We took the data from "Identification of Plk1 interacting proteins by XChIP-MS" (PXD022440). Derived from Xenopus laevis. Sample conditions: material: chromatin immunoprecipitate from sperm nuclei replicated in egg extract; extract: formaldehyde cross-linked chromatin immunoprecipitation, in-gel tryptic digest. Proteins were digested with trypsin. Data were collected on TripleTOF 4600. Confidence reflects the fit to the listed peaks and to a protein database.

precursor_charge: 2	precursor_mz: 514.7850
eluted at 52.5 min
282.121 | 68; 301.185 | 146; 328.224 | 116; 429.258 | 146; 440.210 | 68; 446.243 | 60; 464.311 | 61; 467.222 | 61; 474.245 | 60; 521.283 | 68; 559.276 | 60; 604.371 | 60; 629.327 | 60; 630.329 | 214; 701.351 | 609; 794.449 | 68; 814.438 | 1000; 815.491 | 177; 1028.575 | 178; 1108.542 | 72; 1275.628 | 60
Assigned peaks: 301.185 y3; 559.276 y5; 701.351 y7; 814.438 y8; 328.224 b3; 1028.575 parent
Interpretation: TLLAAEEGPK
How sure: 90%
Modified residues: none
Intensity explained: 62%
Bonds covered: 4 of 9
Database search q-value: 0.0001
Order not fixed by the main ion series: T1-L2, G8-K10